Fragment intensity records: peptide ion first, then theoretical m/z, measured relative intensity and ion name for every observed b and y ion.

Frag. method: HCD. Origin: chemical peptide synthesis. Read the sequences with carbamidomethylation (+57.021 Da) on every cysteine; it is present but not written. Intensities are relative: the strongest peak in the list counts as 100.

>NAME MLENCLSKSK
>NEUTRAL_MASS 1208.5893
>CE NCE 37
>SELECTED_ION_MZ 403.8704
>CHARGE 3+
#mass/charge	relative abundance	assignment
147.113	39	y1
234.145	98	y2
245.132	21	b2
361.697	8	y6^2
362.240	34	y3
374.174	5	b3
418.718	6	y7^2
449.272	100	y4
488.217	7	b4
562.356	44	y5
648.248	2	b5
722.387	26	y6
836.429	21	y7
965.472	7	y8
976.459	3	b8

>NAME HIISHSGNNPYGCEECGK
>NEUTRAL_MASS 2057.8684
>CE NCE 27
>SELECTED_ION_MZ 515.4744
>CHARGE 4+
#mass/charge	relative abundance	assignment
204.134	2	y2
251.150	3	b2
364.165	4	y3
391.644	3	y6^2
423.714	6	b8^2
426.539	2	b12^3
480.736	100	b9^2
493.208	4	y4
529.262	6	b10^2
550.213	3	y9^2
610.794	2	b11^2
622.250	7	y5
639.305	1	b12^2
782.281	5	y6
839.302	33	y7
1002.366	2	y8

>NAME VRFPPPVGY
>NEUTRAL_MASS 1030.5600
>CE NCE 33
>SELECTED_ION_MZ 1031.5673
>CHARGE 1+
#mass/charge	relative abundance	assignment
256.177	47	b2
403.245	46	b3
532.277	63	y5
629.329	100	y6
776.398	14	y7

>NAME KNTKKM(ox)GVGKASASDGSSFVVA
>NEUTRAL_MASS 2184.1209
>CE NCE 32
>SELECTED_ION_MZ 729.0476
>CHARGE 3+
#mass/charge	relative abundance	assignment
189.123	51	y2
243.145	2	b2
288.192	3	y3
344.193	3	b3
452.258	1	b8^2
472.288	5	b4
600.383	2	b5
623.850	1	b12^2
659.369	3	b13^2
666.346	11	y7
702.885	4	b14^2
760.398	11	b15^2
788.909	6	b16^2
832.425	12	b17^2
875.941	43	b18^2
903.508	9	b8
949.475	100	b19^2
999.010	75	b20^2
1088.625	2	b10

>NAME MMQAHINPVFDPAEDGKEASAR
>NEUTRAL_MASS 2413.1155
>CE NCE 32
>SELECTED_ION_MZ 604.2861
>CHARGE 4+
#mass/charge	relative abundance	assignment
175.119	3	y1
240.133	1	y7^3
263.088	4	b2
333.188	3	y3
359.696	4	y7^2
377.519	3	y11^3
404.225	5	y4
413.689	16	b7^2
417.209	2	y8^2
462.215	10	b8^2
481.731	5	y9^2
511.749	1	b9^2
517.249	9	y10^2
530.258	5	y15^3
533.268	9	y5
565.775	100	y11^2
623.289	12	y12^2
651.654	3	y18^3
675.333	2	y19^3
696.823	34	y13^2
712.327	12	b6
718.019	4	y20^3
718.384	13	y7
746.357	4	y14^2
761.699	9	y21^3
794.884	12	y15^2
826.370	30	b7
833.411	9	y8
851.905	2	y16^2
908.447	3	y17^2
962.454	8	y9
1022.491	3	b9
1033.491	6	y10
1130.544	11	y11
1245.571	2	y12
1392.639	2	y13

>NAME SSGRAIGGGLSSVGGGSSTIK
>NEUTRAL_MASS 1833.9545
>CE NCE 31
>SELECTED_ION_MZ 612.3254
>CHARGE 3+
#mass/charge	relative abundance	assignment
147.113	4	y1
175.071	2	b2
260.197	3	y2
315.172	1	b7^2
343.683	1	b8^2
353.690	1	y8^2
361.245	3	y3
372.193	5	b9^2
388.194	1	b4
403.224	3	y9^2
428.735	9	b10^2
446.740	1	y10^2
448.277	3	y4
459.231	2	b5
472.251	8	b11^2
490.256	1	y11^2
515.767	1	b12^2
535.309	2	y5
565.302	1	b13^2
572.315	7	b6
592.330	5	y6
593.812	1	b14^2
629.337	2	b7
632.331	1	y15^2
649.352	19	y7
686.358	3	b8
706.373	100	y8
743.379	31	b9
805.441	13	y9
830.952	1	y19^2
856.464	17	b10
874.469	1	y20^2
892.473	9	y10
943.496	7	b11
979.505	8	y11
1030.528	10	b12

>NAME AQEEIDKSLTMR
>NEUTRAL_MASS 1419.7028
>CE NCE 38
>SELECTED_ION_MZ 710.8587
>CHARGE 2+
#mass/charge	relative abundance	assignment
175.119	61	y1
200.103	94	b2
329.146	39	b3
407.207	25	y3
458.188	8	b4
520.291	18	y4
607.323	58	y5
611.311	5	y10^2
735.418	100	y6
850.445	95	y7
963.529	55	y8
1092.572	38	y9
1221.614	49	y10

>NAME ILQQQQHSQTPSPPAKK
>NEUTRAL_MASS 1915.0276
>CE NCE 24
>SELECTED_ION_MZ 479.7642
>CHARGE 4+
#mass/charge	relative abundance	assignment
147.113	7	y1
227.175	46	b2
242.150	8	y7^3
270.679	48	y5^2
275.208	3	y2
346.245	3	y3
355.234	7	b3
362.721	23	y7^2
413.245	4	y8^2
443.298	48	y4
478.588	4	y13^3
483.293	3	b4
520.790	5	y10^2
521.274	12	y14^3
540.350	77	y5
546.283	17	b9^2
563.960	100	y15^3
589.320	5	y11^2
590.648	5	b16^3
596.807	63	b10^2
601.655	63	y16^3
627.382	9	y6
645.333	5	b11^2
653.349	5	y12^2
688.849	17	b12^2
717.378	5	y13^2
724.435	29	y7
781.408	10	y14^2
825.483	3	y8
1192.607	3	b10